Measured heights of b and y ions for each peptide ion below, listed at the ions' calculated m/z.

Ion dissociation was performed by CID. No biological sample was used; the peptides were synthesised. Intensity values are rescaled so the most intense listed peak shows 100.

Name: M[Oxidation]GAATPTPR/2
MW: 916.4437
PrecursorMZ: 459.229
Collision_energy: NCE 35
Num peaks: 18
175.119 8 y1
205.064 35 b2
235.640 3 y4^2
272.172 12 y2
276.101 37 b3
321.682 1 y6^2
347.138 31 b4
357.201 5 y7^2
373.219 10 y3
385.711 5 y8^2
448.186 73 b5
470.272 97 y4
545.239 4 b6
571.320 59 y5
642.357 100 y6
646.286 6 b7
713.394 9 y7
770.416 4 y8

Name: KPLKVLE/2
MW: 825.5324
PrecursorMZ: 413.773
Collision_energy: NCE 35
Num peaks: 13
148.060 12 y1
226.155 4 b2
261.145 8 y2
339.239 9 b3
340.247 22 b6^2
349.726 26 y6^2
360.213 3 y3
467.334 5 b4
488.308 4 y4
566.402 8 b5
601.392 10 y5
679.487 19 b6
698.445 100 y6

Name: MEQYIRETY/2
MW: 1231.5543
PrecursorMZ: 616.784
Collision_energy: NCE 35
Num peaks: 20
182.081 6 y1
261.090 26 b2
283.129 11 y2
389.149 34 b3
411.202 5 b6^2
412.171 4 y3
475.724 13 b7^2
486.743 22 y7^2
526.247 100 b8^2
551.264 5 y8^2
552.212 29 b4
568.273 82 y4
665.296 30 b5
681.357 49 y5
821.397 26 b6
844.420 63 y6
950.440 25 b7
972.479 56 y7
1051.488 37 b8
1101.521 7 y8

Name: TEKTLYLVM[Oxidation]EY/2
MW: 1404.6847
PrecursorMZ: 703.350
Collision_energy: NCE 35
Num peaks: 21
311.124 6 y2
425.239 2 b7^2
458.159 48 y3
460.240 3 b4
474.774 3 b8^2
548.291 11 b9^2
557.228 25 y4
573.324 9 b5
588.305 5 y9^2
612.813 100 b10^2
652.826 14 y10^2
670.312 33 y5
736.388 9 b6
833.375 16 y6
849.472 16 b7
946.459 3 y7
948.540 23 b8
1047.507 2 y8
1095.575 12 b9
1175.602 2 y9
1224.618 8 b10

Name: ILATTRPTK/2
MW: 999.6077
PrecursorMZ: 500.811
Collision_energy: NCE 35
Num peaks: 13
227.175 23 b2
298.213 4 b3
345.213 7 y3
352.208 2 y6^2
387.727 37 y7^2
399.260 2 b4
444.269 26 y8^2
602.362 11 y5
656.409 8 b6
703.410 24 y6
774.447 100 y7
854.509 3 b8
887.531 5 y8